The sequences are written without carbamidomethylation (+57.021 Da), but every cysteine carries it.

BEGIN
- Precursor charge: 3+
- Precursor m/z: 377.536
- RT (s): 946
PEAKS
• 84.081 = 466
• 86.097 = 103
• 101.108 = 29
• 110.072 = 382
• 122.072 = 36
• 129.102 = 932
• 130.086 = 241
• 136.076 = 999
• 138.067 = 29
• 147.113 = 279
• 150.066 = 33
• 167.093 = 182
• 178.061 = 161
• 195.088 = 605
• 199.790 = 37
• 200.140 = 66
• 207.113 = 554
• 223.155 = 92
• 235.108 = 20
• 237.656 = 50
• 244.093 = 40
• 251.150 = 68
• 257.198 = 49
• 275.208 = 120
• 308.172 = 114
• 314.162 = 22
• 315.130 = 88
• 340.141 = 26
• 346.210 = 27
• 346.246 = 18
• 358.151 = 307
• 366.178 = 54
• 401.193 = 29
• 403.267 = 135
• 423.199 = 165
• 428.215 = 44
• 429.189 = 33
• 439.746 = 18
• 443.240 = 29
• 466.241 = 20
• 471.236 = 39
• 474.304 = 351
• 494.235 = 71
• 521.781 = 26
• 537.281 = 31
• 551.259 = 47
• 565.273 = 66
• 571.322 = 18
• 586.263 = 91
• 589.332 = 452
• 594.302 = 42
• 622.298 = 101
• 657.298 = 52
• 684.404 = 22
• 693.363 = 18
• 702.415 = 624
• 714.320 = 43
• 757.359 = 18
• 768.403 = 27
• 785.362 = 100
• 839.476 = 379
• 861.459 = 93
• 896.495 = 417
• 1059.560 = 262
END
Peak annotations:
147.113,y1 +K
275.208,y2 +K
346.246,y3 +A
403.267,y4 +G
474.304,y5 +A
237.656,y5++
589.332,y6 +D
702.415,y7 +I
839.476,y8 +H
896.495,y9 +G
1059.560,y10 +Y
235.108,b2 +AY
429.189,b4 +GH
657.298,b6 +ID
785.362,b8 +AG
129.102,y1-H2O
130.086,y1-NH3
257.198,y2-H2O
571.322,y6-H2O
684.404,y7-H2O
439.746,y9-H2O++
207.113,a2
401.193,a4
757.359,a8
167.093,int. GH-CO
195.088,int. GH
200.140,int. AK
223.155,int. HI-CO
244.093,int. DAG
251.150,int. HI
308.172,int. GHI
315.130,int. DAGA
358.151,int. YGH
366.178,int. HID
423.199,int. GHID
471.236,int. YGHI
84.081,imm K-NH3
86.097,imm L/I
101.108,imm K
110.072,imm H
136.076,imm Y
Peptide call: AYGHIDAGAKK (prob. 99%)
Cleavages seen: 10 of 10
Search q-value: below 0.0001
Precursor neutral mass: 1129.586 Da

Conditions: Sample conditions: organism: Treponema phagedenis; material: cell pellet. The peptides result from digestion with trypsin. MS used: Q Exactive.